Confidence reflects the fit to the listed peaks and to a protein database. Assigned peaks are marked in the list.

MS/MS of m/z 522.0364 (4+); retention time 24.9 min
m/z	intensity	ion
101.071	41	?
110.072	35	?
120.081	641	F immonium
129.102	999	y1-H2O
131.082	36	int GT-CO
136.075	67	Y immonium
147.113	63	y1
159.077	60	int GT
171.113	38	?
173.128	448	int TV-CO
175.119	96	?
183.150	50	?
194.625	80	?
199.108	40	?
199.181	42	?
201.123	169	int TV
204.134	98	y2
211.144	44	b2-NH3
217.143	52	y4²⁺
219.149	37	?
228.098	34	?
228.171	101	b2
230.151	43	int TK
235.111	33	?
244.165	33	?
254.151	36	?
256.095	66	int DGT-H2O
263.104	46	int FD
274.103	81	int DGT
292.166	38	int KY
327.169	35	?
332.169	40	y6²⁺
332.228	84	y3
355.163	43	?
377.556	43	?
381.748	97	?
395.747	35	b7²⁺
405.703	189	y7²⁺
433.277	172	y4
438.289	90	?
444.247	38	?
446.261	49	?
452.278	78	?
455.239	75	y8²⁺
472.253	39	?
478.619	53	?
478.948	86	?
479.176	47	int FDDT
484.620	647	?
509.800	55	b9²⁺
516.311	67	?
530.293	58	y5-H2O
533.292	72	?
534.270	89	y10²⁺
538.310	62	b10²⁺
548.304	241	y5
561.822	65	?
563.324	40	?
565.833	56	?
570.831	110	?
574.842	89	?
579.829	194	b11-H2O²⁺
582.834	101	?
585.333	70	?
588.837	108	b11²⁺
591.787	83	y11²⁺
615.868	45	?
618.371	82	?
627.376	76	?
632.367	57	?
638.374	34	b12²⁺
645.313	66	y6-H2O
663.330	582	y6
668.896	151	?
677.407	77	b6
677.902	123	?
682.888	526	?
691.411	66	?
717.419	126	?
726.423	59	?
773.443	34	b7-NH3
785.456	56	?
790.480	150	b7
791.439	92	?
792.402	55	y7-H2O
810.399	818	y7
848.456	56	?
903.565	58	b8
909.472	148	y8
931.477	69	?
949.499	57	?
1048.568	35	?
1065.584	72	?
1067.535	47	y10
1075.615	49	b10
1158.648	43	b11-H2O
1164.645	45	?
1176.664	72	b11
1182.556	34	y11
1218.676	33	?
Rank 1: VKYKGTLLDGTVFDDTKGK (confident, 99%)
Modified residues: none; Calculated monoisotopic mass: 2084.1154 Da; Precursor error: +0.5 ppm; Share of listed intensity explained: 61%; From protein: Peptidyl-prolyl cis-trans isomerase (Amuc_1282, B2URM2); Organism: Akkermansia muciniphila; Observed mass: 2084.116 Da; Residues whose order the peaks leave open: V1-K2, Y3-T6

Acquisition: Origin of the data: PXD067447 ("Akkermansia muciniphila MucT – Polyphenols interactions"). Sample species: Akkermansia muciniphila ATCC BAA-835. Protein cleavage by trypsin. How were the spectra acquired? On Orbitrap Exploris 480, using HCD.